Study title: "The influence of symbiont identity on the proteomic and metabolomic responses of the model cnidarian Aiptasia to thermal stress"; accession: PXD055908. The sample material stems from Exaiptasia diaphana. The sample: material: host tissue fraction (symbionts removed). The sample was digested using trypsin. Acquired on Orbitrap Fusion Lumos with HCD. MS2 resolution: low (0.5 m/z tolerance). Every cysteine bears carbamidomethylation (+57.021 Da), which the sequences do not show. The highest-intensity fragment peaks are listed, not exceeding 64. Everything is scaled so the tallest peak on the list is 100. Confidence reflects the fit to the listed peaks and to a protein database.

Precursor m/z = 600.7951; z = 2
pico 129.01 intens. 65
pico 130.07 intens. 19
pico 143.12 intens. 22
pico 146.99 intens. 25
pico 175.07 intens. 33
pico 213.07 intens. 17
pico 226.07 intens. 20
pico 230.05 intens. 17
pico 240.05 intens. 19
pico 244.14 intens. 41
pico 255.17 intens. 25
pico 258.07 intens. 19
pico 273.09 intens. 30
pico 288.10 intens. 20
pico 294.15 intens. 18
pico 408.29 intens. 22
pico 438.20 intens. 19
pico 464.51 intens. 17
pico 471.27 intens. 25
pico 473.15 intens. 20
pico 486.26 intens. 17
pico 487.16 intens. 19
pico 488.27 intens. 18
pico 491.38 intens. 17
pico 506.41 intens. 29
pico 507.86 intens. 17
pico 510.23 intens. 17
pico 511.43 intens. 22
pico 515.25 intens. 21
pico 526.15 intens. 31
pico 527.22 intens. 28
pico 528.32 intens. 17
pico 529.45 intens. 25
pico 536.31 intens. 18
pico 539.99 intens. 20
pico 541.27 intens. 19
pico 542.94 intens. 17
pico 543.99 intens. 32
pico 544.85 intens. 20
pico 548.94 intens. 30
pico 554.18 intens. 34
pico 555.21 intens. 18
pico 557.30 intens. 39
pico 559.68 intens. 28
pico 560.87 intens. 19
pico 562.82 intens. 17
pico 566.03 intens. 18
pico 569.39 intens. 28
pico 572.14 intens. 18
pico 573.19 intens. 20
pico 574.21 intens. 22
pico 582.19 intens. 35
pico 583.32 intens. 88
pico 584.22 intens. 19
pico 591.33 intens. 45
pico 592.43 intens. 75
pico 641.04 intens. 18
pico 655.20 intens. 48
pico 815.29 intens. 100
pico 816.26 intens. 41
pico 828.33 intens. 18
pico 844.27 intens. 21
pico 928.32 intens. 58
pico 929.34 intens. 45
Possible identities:
1) NGTICTHELR, probability 99%
Mods: only the fixed ones; Molecular formula: C48H81N17O17S; Calculated monoisotopic mass: 1199.5717 Da; Precursor mass error: +3.3 ppm; Explained intensity: 24%; Backbone bonds with an ion: 8 of 9; Order not shown by the fragments: H7-E8
Peak identities:
y6 815.29
y7 928.32
y5 655.20
y6 isotope 816.26
y4 554.18
y1 175.07
y9++ 543.99
b3 273.09
y6++ 408.29
y8++ 515.25
y2 288.10